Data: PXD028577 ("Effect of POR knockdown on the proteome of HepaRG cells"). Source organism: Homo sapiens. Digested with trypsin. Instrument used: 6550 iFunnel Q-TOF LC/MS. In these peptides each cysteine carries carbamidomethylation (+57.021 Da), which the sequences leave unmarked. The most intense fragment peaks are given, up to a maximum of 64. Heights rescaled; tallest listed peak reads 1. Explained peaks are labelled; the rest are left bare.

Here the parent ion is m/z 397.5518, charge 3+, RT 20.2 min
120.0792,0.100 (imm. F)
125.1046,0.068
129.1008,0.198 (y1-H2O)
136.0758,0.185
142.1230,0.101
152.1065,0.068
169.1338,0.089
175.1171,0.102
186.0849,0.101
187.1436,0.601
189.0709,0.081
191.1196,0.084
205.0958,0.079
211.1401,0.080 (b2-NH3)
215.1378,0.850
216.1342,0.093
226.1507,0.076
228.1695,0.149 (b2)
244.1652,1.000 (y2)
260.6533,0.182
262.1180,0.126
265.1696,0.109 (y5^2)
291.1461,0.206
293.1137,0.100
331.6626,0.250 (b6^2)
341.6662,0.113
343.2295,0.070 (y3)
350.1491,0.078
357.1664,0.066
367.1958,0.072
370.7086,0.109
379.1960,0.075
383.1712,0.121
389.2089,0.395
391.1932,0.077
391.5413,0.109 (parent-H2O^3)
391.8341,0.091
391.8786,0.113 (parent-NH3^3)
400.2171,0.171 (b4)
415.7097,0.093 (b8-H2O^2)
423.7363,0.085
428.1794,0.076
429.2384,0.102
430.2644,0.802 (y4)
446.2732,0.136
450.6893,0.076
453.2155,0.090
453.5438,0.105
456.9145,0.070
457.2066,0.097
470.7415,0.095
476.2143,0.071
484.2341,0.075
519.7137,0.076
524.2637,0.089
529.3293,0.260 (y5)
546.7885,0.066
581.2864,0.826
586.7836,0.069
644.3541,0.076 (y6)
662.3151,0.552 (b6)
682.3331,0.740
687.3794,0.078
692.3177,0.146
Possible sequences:
#1 VKGDFDVSVPK (very strong)
Modifications: none; Calculated mass: 1189.6343 Da; Intensity explained: 35%; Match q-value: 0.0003; Protein match: Neuroblast differentiation-associated protein AHNAK (AHNAK, Q09666); Protein positions: 4863-4873; Precursor neutral mass: 1189.634 Da; Stretches of unproven order: V1-K2, G3-D4, P10-K11